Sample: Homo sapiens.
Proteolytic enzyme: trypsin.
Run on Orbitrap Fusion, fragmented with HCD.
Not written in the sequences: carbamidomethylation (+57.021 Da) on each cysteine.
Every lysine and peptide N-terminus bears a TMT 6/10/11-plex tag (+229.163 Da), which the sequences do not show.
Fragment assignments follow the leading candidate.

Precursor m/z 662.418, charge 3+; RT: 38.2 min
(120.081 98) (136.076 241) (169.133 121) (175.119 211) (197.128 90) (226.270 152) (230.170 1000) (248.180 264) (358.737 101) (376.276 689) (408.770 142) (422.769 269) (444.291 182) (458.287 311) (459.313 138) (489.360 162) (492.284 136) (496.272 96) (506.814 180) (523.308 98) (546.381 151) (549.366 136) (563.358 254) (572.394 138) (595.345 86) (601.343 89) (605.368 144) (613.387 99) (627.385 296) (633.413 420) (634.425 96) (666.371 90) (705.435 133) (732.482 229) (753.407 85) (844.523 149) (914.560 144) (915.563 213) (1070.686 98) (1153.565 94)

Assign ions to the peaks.
cleaved tag 230.170; b2++ 358.737; y1 376.276; b3++ 422.769; b4++ 458.287; y2 489.360; b5++ 506.814; y3 546.381; b6++ 563.358; b7++ 627.385; y4 633.413; y5 732.482; b3 844.523; b4 915.563; y8 1070.686

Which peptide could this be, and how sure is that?
KEQAPLQVSGIK [confident]

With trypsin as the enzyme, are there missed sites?
1 (after K1).